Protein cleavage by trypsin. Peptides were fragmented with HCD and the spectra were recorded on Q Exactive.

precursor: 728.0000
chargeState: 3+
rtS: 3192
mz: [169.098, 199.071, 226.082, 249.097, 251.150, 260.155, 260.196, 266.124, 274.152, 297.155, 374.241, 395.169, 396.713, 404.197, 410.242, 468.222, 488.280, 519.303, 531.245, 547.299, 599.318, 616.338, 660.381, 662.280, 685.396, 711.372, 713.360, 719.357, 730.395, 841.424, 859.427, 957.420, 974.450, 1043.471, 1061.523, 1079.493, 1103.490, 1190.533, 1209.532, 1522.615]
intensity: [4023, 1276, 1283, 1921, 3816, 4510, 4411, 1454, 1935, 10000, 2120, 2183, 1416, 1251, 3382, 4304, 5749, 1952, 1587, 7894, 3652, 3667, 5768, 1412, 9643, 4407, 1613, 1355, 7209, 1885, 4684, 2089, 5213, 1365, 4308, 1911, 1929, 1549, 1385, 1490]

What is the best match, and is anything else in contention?
1) PAQIHIC[+57.0215]DGSEDENQNNIK (confidence 99%)

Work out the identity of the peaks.
m/z 169.098: b2
m/z 251.150: internal IH
m/z 260.196: y2
m/z 274.152: b5++
m/z 297.155: b3
m/z 374.241: y3
m/z 410.242: b4
m/z 468.222: b8++
m/z 488.280: y4
m/z 519.303: a5
m/z 531.245: b10-H2O++
m/z 547.299: b5
m/z 599.318: y5-NH3
m/z 616.338: y5
m/z 660.381: b6
m/z 662.280: b12++
m/z 713.360: y6-NH3
m/z 730.395: y6
m/z 841.424: y7-H2O
m/z 859.427: y7
m/z 957.420: y8-NH3
m/z 974.450: y8
m/z 1079.493: b10
m/z 1103.490: y9
m/z 1190.533: y10
m/z 1522.615: y13

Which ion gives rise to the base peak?
Assignment for m/z 297.155: b3, i.e. the first 3 residues (PAQ), charge 1+.

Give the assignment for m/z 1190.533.
The peak at m/z 1190.533 is y10: the last 10 residues (SEDENQNNIK), charge 1+.